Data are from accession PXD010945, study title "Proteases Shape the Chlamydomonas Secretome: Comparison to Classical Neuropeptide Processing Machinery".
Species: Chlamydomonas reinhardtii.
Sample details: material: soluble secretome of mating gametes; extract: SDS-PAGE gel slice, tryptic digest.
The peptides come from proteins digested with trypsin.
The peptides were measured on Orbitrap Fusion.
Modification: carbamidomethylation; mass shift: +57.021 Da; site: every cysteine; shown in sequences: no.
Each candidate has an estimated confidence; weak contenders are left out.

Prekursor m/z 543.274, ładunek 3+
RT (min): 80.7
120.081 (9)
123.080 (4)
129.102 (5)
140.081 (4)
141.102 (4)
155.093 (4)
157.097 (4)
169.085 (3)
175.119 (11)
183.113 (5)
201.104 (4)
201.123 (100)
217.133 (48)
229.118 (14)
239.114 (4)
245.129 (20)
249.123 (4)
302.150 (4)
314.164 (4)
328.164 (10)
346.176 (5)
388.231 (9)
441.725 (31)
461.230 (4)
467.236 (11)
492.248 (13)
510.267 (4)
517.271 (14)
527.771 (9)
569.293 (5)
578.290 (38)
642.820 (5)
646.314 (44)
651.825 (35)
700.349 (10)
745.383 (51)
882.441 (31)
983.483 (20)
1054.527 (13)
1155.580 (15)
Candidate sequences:
1) DLPFTATHVEENVR	0.99
PTMs: none
Elemental formula: C71H110N20O24
Backbone bonds with an ion: 11 of 13
Protein: Phosphoglycerate mutase (CHLRE_06g293150v5, A0A2K3DQE1)
Location: 195-208
Identified fragments:
120.081 (9) (imm. F)
123.080 (4) (unknown)
129.102 (5) (unknown)
140.081 (4) (unknown)
141.102 (4) (unknown)
155.093 (4) (unknown)
157.097 (4) (unknown)
169.085 (3) (unknown)
175.119 (11) (y1)
183.113 (5) (unknown)
201.104 (4) (unknown)
201.123 (100) (a2)
217.133 (48) (internal PF-CO)
229.118 (14) (b2)
239.114 (4) (internal TH)
245.129 (20) (internal PF)
249.123 (4) (internal FT)
302.150 (4) (unknown)
314.164 (4) (unknown)
328.164 (10) (internal PFT-H2O)
346.176 (5) (internal PFT)
388.231 (9) (y3)
441.725 (31) (y7^2)
461.230 (4) (unknown)
467.236 (11) (y12^3)
492.248 (13) (y8^2)
510.267 (4) (unknown)
517.271 (14) (y4)
527.771 (9) (y9^2)
569.293 (5) (unknown)
578.290 (38) (y10^2)
642.820 (5) (y11-H2O^2)
646.314 (44) (y5)
651.825 (35) (y11^2)
700.349 (10) (y12^2)
745.383 (51) (y6)
882.441 (31) (y7)
983.483 (20) (y8)
1054.527 (13) (y9)
1155.580 (15) (y10)